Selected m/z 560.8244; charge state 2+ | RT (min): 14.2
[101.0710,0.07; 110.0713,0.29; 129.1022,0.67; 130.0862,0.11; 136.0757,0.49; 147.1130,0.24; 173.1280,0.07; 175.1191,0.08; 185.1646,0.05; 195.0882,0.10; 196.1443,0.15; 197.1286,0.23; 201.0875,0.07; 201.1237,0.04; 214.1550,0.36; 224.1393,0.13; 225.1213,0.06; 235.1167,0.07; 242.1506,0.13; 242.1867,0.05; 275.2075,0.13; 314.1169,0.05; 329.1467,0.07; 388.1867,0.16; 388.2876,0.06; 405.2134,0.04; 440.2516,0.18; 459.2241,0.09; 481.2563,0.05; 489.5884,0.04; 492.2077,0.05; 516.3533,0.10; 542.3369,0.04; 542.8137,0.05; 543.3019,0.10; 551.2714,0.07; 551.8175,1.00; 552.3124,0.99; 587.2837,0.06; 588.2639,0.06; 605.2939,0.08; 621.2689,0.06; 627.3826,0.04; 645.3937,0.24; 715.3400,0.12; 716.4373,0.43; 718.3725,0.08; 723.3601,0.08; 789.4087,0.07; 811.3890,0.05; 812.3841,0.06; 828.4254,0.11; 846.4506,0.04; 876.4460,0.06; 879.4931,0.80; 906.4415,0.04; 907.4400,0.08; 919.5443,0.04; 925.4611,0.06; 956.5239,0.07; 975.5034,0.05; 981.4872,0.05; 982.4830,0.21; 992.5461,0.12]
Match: QLYAEQLKK
Assignment confidence: 99%
Mods: none
Mass error: +4.8 ppm
Explained intensity: 73%
Cleavages seen: 7 of 8
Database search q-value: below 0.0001
Source protein: Peptidoglycan-binding lysin domain protein (Celly_0224, F0RH21)
Taxon: Cellulophaga lytica
Assigned peaks: 101.0710 = a1, 129.1022 = y1-18, 130.0862 = y1-17, 136.0757 = imm Y, 147.1130 = y1, 201.0875 = int(AE), 214.1550 = a2, 224.1393 = b2-18, 225.1213 = b2-17, 242.1506 = b2, 242.1867 = int(LK), 275.2075 = y2, 329.1467 = int(AEQ), 388.1867 = b3-17, 388.2876 = y3, 405.2134 = b3, 440.2516 = y7^2, 459.2241 = b4-17, 492.2077 = int(YAEQ), 516.3533 = y4, 551.8175 = parent-18^2, 552.3124 = parent-17^2, 587.2837 = b5-18, 588.2639 = b5-17, 605.2939 = b5, 627.3826 = y5-18, 645.3937 = y5, 715.3400 = b6-18, 716.4373 = y6, 828.4254 = b7-18, 879.4931 = y7, 956.5239 = b8-18

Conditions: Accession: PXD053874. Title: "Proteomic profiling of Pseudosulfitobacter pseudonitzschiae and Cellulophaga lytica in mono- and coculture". The study's record names Cellulophaga lytica and Pseudosulfitobacter pseudonitzschiae. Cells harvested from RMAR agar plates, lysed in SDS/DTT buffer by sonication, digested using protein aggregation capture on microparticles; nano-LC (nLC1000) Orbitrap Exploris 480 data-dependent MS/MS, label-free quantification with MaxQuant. Recorded for this sample: material: cells from agar colonies; medium: RMAR agar (1.2% agar). Digestion enzyme: trypsin. The measurements used Orbitrap Exploris 480 as the mass spectrometer and HCD for fragmentation.